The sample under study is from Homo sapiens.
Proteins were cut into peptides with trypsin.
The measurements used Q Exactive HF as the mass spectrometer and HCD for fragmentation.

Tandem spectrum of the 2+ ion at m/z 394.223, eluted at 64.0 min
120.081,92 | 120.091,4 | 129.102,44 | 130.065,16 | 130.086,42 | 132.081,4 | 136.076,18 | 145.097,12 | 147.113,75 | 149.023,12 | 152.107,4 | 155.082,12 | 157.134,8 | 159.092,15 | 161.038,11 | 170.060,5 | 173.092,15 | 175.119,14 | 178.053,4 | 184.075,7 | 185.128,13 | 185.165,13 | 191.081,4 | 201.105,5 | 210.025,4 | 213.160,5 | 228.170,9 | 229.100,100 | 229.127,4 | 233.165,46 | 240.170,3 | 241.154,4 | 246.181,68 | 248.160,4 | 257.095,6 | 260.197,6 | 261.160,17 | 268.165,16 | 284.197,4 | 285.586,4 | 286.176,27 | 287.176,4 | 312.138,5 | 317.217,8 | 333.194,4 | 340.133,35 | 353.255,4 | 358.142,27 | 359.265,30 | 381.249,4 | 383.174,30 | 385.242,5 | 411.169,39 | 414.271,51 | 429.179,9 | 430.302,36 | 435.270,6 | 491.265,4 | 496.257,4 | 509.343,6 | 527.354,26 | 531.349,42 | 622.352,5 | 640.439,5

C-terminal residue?
K, that is, lysine.

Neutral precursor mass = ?
M = (m/z − 1.00728) × 2 = 786.431 Da.

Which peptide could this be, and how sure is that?
1. (ac)-M(ox)APIGLK (prob. 0.99)

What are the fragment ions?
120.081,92 unassigned | 120.091,4 unassigned | 129.102,44 y1-H2O | 130.065,16 unassigned | 130.086,42 y1-NH3 | 132.081,4 unassigned | 136.076,18 unassigned | 145.097,12 unassigned | 147.113,75 y1 | 149.023,12 unassigned | 152.107,4 unassigned | 155.082,12 unassigned | 157.134,8 unassigned | 159.092,15 unassigned | 161.038,11 unassigned | 170.060,5 unassigned | 173.092,15 unassigned | 175.119,14 unassigned | 178.053,4 unassigned | 184.075,7 unassigned | 185.128,13 unassigned | 185.165,13 unassigned | 191.081,4 unassigned | 201.105,5 unassigned | 210.025,4 unassigned | 213.160,5 unassigned | 228.170,9 unassigned | 229.100,100 unassigned | 229.127,4 unassigned | 233.165,46 unassigned | 240.170,3 unassigned | 241.154,4 unassigned | 246.181,68 unassigned | 248.160,4 unassigned | 257.095,6 unassigned | 260.197,6 y2 | 261.160,17 unassigned | 268.165,16 internal PIG | 284.197,4 internal IGL | 285.586,4 unassigned | 286.176,27 unassigned | 287.176,4 unassigned | 312.138,5 unassigned | 317.217,8 y3 | 333.194,4 unassigned | 340.133,35 b3-H2O | 353.255,4 unassigned | 358.142,27 b3 | 359.265,30 unassigned | 381.249,4 internal PIGL | 383.174,30 unassigned | 385.242,5 unassigned | 411.169,39 unassigned | 414.271,51 unassigned | 429.179,9 unassigned | 430.302,36 y4 | 435.270,6 unassigned | 491.265,4 unassigned | 496.257,4 unassigned | 509.343,6 unassigned | 527.354,26 y5 | 531.349,42 unassigned | 622.352,5 unassigned | 640.439,5 unassigned